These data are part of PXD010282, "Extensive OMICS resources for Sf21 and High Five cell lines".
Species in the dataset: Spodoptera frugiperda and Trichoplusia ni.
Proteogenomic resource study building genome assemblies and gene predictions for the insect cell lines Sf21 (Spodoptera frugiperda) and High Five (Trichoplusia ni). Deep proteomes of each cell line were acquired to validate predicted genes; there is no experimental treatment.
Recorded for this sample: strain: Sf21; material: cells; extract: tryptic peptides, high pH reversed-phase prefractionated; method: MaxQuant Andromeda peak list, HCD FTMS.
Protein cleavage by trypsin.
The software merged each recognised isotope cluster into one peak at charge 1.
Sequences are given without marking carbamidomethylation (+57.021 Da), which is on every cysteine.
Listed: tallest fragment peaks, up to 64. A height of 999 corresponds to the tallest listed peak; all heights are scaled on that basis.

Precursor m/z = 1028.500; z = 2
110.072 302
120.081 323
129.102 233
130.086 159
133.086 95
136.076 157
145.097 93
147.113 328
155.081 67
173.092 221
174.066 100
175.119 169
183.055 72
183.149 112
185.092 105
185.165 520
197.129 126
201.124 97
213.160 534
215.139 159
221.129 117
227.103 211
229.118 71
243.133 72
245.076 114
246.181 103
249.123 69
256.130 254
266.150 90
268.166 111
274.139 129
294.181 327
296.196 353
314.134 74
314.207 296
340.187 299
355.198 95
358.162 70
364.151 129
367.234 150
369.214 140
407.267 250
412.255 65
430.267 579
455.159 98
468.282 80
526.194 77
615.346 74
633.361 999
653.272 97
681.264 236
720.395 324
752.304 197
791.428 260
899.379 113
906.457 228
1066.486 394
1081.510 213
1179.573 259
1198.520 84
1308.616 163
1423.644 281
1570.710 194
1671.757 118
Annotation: 147.11 y1, 294.18 y2, 407.27 y3, 720.40 y6, 791.43 y7, 906.46 y8, 1066.49 y9, 1179.57 y10, 1308.62 y11, 1570.71 y13, 1671.76 y14, 213.16 b2, 314.21 b3, 633.36 b6, 1423.64 b13, 129.10 y1-18, 130.09 y1-17, 296.20 b3-18, 367.23 b4-18, 468.28 b5-18, 615.35 b6-18, 185.17 a2, 145.10 int(TA-28), 155.08 int(TA-18), 173.09 int(TA), 185.09 int(SP), 197.13 int(LT-18), 215.14 int(LT), 221.13 int(TF-28), 227.10 int(PE), 243.13 int(EL), 245.08 int(DE), 249.12 int(TF), 256.13 int(ASP), 274.14 int(TAT), 314.13 int(SPE), 340.19 int(PEL), 358.16 int(DEL), 364.15 int(TFD), 120.08 imm. F
Proposed peptide: VLTATFDELCDASPELFK
Confidence in the match: 0.99
Elemental formula: C92H142N20O31S
Monoisotopic mass: 2054.9871 Da
Bond coverage: 15 of 17
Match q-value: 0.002
Measured neutral mass: 2054.985 Da
Specificity: one end was not made by the enzyme
Residues the ladder does not order: V1-L2, P14-E15